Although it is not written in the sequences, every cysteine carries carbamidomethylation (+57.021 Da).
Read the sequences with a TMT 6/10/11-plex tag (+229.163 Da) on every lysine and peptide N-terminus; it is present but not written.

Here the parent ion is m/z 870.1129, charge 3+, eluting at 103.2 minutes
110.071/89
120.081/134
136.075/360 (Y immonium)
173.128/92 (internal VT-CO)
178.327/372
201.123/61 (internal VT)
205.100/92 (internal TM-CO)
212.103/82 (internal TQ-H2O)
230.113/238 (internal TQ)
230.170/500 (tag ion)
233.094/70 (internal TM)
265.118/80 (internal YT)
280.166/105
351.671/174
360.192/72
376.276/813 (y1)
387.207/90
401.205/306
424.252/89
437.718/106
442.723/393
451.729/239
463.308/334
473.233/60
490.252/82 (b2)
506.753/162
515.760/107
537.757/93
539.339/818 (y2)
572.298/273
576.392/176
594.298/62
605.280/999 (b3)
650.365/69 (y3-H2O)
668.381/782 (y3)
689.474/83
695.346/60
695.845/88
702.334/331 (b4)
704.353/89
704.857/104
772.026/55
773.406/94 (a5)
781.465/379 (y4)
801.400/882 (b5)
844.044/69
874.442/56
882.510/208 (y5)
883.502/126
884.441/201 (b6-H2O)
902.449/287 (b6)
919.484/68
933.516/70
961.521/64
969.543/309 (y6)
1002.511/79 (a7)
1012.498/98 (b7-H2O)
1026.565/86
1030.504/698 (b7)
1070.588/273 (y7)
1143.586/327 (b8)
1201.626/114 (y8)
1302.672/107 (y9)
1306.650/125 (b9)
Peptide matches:
- EMDPVTQLYTMTSTLEYK: 99%
Chemical formula: C110[13C]8H188N22[15N]2O37S2 | Theoretical neutral mass: 2607.3218 Da | Explained intensity: 68% | Backbone bonds with an ion: 16 of 17 | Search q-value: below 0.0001 | Protein: CD166 antigen (ALCAM, Q13740) | Residues: 191-208 | Protein's organism: Homo sapiens | Precursor neutral mass: 2607.317 Da | Residues whose order the peaks leave open: E1-M2

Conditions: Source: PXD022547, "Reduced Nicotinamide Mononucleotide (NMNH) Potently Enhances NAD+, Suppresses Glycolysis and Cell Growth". This one is from Homo sapiens. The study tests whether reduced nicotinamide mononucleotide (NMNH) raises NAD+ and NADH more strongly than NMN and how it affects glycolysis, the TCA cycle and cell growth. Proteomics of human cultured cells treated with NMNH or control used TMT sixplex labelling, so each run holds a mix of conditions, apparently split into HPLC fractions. Sample conditions: material: cultured cells. Digest: trypsin. Measured on Orbitrap Fusion Lumos (HCD).